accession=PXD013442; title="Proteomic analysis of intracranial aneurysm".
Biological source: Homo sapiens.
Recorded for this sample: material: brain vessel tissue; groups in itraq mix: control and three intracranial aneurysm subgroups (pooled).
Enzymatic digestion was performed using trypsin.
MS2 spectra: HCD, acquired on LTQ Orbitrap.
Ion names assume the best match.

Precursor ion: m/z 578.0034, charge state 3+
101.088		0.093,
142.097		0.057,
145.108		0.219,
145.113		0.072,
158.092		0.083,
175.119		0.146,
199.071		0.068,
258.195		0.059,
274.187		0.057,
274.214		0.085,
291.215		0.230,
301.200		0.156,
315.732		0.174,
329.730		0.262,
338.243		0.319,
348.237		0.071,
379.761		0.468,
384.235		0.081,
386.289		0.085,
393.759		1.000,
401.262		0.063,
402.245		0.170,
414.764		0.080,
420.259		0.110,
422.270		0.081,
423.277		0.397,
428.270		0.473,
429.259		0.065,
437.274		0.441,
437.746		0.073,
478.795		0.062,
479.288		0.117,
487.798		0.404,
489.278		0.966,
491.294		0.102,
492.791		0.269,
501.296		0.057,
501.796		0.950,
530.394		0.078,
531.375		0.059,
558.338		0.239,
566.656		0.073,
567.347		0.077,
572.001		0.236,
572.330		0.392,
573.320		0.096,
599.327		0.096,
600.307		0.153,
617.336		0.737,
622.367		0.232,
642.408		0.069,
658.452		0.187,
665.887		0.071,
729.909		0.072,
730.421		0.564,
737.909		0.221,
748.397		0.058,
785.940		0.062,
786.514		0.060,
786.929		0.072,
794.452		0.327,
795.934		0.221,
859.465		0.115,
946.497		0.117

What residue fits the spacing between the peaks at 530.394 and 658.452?
Peak-to-peak difference 128.058; matches glutamine (Q), residue mass 128.059.

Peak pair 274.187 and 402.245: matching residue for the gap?
The spacing comes out at 128.058. That corresponds to glutamine (Q), residue mass 128.059.

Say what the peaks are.
| m/z | ion |
|---|---|
| 175.119 | y1 +R |
| 274.187 | y2 +V |
| 402.245 | y3 +Q |
| 489.278 | y4 +S |
| 617.336 | y5 +Q |
| 730.421 | y6 +L |
| 859.465 | y7 +E |
| 946.497 | y8 +S |
| 737.909 | y11++ +K(itraq4)QQ |
| 258.195 | b1 +(itraq4)-L |
| 530.394 | b2 +K(itraq4) |
| 658.452 | b3 +Q |
| 329.730 | b3++ |
| 786.514 | b4 +Q |
| 393.759 | b4++ |
| 437.274 | b5++ +S |
| 501.796 | b6++ +E |
| 558.338 | b7++ +L |
| 622.367 | b8++ +Q |
| 665.887 | b9++ +S |
| 729.909 | b10++ +Q |
| 158.092 | y1-NH3 |
| 384.235 | y3-H2O |
| 599.327 | y5-H2O |
| 600.307 | y5-NH3 |
| 428.270 | b5-H2O++ |
| 492.791 | b6-H2O++ |
| 572.001 | p-H2O+++ |
| 572.330 | p-NH3+++ |
| 401.262 | int. K(itraq4)Q |
| 145.108 | cleaved tag |

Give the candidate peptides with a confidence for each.
(itraq4)-LK(itraq4)QQSELQSQVR
Confidence: confident, 99%
Not ruled out: none close

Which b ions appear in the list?
b1, b2, b3, b4, b5, b6, b7, b8, b9 and b10.

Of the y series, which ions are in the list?
y1, y2, y3, y4, y5, y6, y7, y8 and y11.

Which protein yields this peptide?
LIM and SH3 domain protein 1 (LASP1, Q14847), residues 74 to 85.